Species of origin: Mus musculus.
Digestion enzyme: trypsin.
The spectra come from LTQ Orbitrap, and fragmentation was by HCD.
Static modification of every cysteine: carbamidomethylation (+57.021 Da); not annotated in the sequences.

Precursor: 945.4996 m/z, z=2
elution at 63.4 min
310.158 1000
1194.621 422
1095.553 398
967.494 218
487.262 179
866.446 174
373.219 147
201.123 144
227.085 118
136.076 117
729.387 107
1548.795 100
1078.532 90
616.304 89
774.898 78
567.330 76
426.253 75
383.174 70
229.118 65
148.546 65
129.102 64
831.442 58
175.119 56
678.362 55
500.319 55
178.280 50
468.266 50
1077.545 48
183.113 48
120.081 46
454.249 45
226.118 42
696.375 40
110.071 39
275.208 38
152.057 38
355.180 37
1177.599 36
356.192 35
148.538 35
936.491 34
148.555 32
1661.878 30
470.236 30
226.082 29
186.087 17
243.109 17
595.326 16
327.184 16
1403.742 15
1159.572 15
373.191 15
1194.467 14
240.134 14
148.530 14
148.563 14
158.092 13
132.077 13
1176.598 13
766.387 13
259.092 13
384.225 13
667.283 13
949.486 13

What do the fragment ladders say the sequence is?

The precursor, m/z 945.4996 with charge state 2+, has neutral mass 1888.985 Da.

y ladder (C-terminus first), start = water + proton (19.018):
y1 175.119: +156.101 = R
y3 373.219: +198.100 = perhaps P + T (order unknown)
y4 487.262: +114.043 = N
y5 616.304: +129.042 = E
y6 729.387: +113.083 = L/I
y7 866.446: +137.059 = H
y8 967.494: +101.048 = T
y9 1095.553: +128.059 = Q
y10 1194.621: +99.068 = V
y11 1548.795: +354.174 = K(+226.08)
y12 1661.878: +113.083 = L/I
Final y -> MH+: 228.11 = perhaps D + L/I, or E + V (order unknown)

b series, N-terminal end first, starting from the mass of a proton (1.007):
b2 229.118: +228.111 = perhaps D + L/I, or E + V, or M + P (order unknown)
b ion 696.375: +467.257 = residues left unassigned
b ion 1403.742: +707.367 = residues left unassigned

These singly charged ions give only part of the sequence: (228.111 Da)LK(+226.08)VQTHLEN(198.100 Da)R. L stands for leucine or isoleucine, which have the same mass.

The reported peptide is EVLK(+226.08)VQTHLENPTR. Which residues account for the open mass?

- EV: calculated 228.111, observed 228.111
- PT: calculated 198.100, observed 198.100
Calculated mass 1888.983 Da; observed 1888.985 Da.

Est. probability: 90%
Identified fragments:
| m/z | ion |
|---|---|
| 110.071 | imm(H) |
| 158.092 | y1-NH3 |
| 175.119 | y1 |
| 201.123 | a2 |
| 229.118 | b2 |
| 356.192 | y3-NH3 |
| 373.219 | y3 |
| 426.253 | internal K(+226.08)V-CO |
| 454.249 | internal K(+226.08)V |
| 468.266 | internal LK(+226.08) |
| 470.236 | y4-NH3 |
| 487.262 | y4 |
| 567.330 | internal VLK(+226.08) |
| 616.304 | y5 |
| 678.362 | b4-H2O |
| 696.375 | b4 |
| 729.387 | y6 |
| 766.387 | y11-NH3++ |
| 774.898 | y11++ |
| 831.442 | y12++ |
| 866.446 | y7 |
| 936.491 | precursor-H2O++ |
| 949.486 | y8-H2O |
| 967.494 | y8 |
| 1077.545 | y9-H2O |
| 1078.532 | y9-NH3 |
| 1095.553 | y9 |
| 1177.599 | y10-NH3 |
| 1194.621 | y10 |
| 1403.742 | b10 |
| 1548.795 | y11 |
| 1661.878 | y12 |